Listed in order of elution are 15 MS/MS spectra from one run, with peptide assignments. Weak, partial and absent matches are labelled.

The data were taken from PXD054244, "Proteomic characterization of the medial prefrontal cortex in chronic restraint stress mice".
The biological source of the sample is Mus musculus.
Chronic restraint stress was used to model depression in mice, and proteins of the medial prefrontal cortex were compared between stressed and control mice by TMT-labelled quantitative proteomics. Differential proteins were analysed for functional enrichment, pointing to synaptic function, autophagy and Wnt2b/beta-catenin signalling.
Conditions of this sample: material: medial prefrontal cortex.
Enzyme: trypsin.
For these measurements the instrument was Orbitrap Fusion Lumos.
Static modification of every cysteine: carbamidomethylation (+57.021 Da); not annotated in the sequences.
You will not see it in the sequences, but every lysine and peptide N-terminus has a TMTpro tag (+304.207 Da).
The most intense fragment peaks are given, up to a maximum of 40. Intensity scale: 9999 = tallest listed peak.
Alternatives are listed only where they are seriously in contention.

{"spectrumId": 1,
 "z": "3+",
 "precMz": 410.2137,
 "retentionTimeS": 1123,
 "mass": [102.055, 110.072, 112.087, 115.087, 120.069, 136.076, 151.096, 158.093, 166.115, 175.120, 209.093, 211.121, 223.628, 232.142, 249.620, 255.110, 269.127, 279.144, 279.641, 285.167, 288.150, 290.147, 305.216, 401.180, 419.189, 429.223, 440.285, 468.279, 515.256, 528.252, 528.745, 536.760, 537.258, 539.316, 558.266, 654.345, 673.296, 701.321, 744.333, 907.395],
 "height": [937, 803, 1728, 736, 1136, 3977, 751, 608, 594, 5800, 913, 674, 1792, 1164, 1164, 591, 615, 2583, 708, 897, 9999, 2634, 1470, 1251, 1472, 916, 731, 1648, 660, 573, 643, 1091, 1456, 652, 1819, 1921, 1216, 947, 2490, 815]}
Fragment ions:
175.120  y(1) +R
290.147  y(2) +D
223.628  y(3)^2 +R
288.150  y(4)^2 +E
468.279  b(1) +Y
539.316  b(2) +A
654.345  b(3) +D
158.093  y(1)-NH3
429.223  y(3)-NH3
558.266  y(4)-NH3
279.144  y(4)-H2O^2
673.296  y(5)-NH3
744.333  y(6)-NH3
440.285  a(1)
401.180  int. DER
102.055  immonium E
112.087  immonium R-NH3
136.076  immonium Y
305.216  intact tag
Best candidate: YADERDR
Probability correct: 0.95
Theoretical neutral mass: 1227.6169 Da
Intensity explained: 71%

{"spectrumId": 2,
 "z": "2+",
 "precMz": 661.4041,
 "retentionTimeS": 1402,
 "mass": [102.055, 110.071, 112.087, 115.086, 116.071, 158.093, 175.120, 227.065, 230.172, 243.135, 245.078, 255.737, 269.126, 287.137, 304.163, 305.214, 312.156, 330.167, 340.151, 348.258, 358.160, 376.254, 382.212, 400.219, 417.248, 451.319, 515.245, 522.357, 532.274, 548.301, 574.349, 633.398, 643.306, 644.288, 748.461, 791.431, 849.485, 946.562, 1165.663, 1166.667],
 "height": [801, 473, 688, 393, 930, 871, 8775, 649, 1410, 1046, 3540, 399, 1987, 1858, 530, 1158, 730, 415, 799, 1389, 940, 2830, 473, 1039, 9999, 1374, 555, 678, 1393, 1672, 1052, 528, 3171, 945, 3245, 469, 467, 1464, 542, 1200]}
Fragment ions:
451.319  y(1) +K
522.357  y(2) +A
748.461  y(4) +PE
849.485  y(5) +T
946.562  y(6) +P
376.254  b(1) +A
574.349  b(3) +PT
633.398  y(3)-H2O
348.258  a(1)
102.055  immonium E
305.214  intact tag
Best candidate: APTPEAK
Probability correct: 0.75
Lower-ranked matches: something else (0.25)

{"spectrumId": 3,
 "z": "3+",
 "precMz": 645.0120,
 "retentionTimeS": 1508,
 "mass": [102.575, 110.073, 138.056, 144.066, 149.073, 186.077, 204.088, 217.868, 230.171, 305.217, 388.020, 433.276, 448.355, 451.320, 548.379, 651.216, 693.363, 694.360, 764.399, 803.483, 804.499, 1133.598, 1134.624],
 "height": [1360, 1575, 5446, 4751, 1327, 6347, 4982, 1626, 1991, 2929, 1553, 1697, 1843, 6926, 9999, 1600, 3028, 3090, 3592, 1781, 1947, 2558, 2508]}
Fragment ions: -
Best candidate: none found

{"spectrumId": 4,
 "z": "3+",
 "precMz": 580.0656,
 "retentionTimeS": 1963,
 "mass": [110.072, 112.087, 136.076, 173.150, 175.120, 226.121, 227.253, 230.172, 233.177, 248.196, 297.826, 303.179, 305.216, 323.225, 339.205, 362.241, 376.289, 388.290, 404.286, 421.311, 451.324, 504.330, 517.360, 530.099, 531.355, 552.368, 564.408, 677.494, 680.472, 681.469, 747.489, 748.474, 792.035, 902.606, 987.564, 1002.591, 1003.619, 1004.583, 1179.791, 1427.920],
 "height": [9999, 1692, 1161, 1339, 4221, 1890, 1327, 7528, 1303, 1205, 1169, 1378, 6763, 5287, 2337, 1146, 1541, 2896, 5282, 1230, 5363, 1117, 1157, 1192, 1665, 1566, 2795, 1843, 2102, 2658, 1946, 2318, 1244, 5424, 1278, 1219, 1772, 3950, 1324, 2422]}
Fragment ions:
451.324  y(1) +K
564.408  y(2) +L
677.494  y(3) +L
902.606  y(5) +PQ
404.286  b(1) +V
531.355  b(4)^2 +KPQ
376.289  a(1)
339.205  int. PQL
305.216  intact tag
Best candidate: VKPQLLK
Probability correct: 0.90
Theoretical neutral mass: 1737.1698 Da
Intensity explained: 31%

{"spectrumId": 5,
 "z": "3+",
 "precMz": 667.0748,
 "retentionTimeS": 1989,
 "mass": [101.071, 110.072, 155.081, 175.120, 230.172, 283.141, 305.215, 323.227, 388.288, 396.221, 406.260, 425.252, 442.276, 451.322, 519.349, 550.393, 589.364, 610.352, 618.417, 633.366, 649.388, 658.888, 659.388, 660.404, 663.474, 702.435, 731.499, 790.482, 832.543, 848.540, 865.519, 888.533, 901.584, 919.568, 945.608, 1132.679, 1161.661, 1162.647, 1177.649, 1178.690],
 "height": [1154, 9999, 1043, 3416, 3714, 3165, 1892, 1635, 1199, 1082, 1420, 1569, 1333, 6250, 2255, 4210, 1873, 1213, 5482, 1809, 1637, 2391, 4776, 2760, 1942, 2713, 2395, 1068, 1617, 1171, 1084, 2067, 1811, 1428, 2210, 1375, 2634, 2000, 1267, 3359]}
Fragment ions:
451.322  y(1) +K
888.533  y(5)
305.215  intact tag
Best candidate: KATMAPGPWK
Probability correct: 0.40
Lower-ranked matches: something else (0.60)
Likely also present: TIVITSHPGQIVK (3+), giving b(2) 519.349, b(3) 618.417, y(3) 663.474, b(4) 731.499, b(5) 832.543, y(6) 945.608

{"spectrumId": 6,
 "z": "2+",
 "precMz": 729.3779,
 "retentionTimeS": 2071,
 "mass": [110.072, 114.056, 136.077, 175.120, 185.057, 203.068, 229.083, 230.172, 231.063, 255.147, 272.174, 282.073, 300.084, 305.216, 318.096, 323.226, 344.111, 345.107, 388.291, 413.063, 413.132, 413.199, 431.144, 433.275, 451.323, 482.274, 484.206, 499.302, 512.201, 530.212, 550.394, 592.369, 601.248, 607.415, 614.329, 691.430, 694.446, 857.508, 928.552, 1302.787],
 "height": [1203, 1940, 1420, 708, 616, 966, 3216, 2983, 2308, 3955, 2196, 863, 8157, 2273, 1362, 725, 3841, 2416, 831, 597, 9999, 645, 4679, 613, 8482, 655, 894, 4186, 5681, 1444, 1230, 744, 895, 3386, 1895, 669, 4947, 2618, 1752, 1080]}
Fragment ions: -
Best candidate: unassigned

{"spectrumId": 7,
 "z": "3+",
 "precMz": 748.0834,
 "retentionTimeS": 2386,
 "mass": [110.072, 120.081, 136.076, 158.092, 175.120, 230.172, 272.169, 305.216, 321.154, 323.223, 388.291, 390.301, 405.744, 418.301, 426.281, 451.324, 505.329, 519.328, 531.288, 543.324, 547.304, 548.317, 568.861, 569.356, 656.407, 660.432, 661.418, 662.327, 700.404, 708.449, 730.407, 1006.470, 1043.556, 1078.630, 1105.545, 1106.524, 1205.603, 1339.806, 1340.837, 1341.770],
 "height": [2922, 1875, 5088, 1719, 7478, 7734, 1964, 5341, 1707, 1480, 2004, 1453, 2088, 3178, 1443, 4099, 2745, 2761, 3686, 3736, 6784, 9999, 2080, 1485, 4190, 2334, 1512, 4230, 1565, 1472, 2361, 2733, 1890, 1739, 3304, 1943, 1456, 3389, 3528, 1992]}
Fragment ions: -
Best candidate: unknown

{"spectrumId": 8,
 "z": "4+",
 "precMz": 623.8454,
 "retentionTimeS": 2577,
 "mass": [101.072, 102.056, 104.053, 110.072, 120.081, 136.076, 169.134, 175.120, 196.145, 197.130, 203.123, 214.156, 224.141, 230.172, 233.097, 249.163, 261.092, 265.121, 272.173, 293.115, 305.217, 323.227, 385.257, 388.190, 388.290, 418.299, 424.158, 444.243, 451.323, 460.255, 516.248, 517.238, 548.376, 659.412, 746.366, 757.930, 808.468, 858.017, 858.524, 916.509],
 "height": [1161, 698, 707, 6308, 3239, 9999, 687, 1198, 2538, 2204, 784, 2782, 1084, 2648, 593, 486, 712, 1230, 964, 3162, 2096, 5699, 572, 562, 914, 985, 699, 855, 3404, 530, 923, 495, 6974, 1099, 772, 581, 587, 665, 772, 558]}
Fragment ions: -
Best candidate: unassigned

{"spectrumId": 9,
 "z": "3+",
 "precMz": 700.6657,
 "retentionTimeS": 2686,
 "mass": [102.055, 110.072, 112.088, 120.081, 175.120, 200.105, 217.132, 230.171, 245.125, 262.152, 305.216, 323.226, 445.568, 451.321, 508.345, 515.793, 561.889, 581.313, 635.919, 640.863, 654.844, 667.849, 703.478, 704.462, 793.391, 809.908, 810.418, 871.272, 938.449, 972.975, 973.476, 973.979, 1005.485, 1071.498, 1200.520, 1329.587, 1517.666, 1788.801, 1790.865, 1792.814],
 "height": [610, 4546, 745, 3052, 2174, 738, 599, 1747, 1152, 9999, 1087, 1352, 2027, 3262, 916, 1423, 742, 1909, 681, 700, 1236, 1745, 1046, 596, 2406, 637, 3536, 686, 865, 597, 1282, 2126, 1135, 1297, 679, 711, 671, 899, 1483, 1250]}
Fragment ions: -
Best candidate: no reliable match

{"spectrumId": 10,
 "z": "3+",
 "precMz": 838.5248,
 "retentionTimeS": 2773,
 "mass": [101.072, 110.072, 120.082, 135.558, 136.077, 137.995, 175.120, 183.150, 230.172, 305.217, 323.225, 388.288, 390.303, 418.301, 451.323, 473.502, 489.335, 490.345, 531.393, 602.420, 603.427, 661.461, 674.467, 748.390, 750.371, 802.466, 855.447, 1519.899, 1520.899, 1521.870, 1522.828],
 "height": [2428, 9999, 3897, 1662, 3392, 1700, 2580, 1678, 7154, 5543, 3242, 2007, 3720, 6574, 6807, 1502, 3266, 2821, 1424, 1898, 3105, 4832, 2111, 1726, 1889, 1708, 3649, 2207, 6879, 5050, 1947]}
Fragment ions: -
Best candidate: unknown

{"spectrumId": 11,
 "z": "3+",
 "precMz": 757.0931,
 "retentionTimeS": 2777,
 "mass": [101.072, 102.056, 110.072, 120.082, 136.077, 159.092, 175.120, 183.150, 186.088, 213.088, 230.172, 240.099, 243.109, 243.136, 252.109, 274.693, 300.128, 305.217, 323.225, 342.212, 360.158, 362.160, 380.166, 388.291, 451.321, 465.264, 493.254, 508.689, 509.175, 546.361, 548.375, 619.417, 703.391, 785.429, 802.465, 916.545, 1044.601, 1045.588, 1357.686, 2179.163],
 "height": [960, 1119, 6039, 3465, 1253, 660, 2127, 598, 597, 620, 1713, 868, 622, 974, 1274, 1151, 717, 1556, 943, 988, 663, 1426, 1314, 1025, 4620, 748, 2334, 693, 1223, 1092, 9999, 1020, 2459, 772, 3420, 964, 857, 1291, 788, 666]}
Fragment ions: -
Best candidate: no peptide assigned

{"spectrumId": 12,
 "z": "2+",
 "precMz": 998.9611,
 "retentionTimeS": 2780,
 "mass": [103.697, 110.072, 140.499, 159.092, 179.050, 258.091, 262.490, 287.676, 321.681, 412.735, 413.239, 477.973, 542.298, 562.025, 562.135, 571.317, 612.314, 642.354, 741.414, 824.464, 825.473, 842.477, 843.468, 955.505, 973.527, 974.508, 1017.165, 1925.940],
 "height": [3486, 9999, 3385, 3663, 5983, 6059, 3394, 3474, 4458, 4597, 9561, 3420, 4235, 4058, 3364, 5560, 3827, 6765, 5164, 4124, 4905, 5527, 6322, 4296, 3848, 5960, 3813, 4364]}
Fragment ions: -
Best candidate: unidentified

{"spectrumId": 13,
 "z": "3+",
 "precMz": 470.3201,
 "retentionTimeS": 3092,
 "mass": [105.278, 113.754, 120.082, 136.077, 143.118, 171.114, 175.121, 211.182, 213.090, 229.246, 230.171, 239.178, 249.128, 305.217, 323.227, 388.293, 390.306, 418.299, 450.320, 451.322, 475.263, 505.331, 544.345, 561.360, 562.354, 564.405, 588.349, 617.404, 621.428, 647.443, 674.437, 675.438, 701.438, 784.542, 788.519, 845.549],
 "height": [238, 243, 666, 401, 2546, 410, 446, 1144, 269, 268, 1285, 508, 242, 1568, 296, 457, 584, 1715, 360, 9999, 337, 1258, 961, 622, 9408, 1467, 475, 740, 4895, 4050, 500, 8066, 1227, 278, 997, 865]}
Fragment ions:
451.322  y(1) +K
564.405  y(2) +L
621.428  y(3) +G
418.299  b(1) +L
505.331  b(2) +S
562.354  b(3) +G
675.438  b(4) +L
788.519  b(5) +L
845.549  b(6) +G
544.345  b(3)-H2O
390.306  a(1)
647.443  a(4)
143.118  int. GL-CO
171.114  int. GL
305.217  intact tag
Best candidate: LSGLLGLK
Probability correct: 0.95
Theoretical neutral mass: 1407.9310 Da
Intensity explained: 82%

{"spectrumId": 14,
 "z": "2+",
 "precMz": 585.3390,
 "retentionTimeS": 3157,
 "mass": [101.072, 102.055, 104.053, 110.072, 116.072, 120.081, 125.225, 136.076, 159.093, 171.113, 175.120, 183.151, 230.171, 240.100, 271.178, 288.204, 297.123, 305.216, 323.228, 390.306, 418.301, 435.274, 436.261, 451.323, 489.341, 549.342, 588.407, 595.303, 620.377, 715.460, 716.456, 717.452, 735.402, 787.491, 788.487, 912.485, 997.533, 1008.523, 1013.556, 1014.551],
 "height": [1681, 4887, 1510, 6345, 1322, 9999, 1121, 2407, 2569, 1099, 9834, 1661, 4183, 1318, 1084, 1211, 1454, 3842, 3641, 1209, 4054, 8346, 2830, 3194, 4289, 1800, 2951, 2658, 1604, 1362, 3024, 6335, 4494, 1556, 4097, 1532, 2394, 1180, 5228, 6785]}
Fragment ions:
175.120  y(1) +R
288.204  y(2) +L
435.274  y(3) +F
436.261  b(1) +M
549.342  b(2) +L
620.377  b(3) +A
735.402  b(4) +D
271.178  y(2)-NH3
104.053  immonium M
120.081  immonium F
305.216  intact tag
Best candidate: MLADFLR
Probability correct: 0.85
Lower-ranked matches: something else (0.15)
Theoretical neutral mass: 1168.6599 Da
Intensity explained: 35%

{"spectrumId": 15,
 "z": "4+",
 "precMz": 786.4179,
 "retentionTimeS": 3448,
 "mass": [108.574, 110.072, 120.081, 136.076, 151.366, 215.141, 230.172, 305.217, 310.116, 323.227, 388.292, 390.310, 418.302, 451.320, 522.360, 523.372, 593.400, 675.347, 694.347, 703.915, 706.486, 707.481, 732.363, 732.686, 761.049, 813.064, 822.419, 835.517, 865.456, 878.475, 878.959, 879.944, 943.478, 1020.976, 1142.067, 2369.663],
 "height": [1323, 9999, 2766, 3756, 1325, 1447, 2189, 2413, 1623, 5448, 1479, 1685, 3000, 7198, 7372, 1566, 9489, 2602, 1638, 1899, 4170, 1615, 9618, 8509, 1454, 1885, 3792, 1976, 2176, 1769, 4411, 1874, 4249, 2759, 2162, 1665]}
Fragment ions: -
Best candidate: no confident match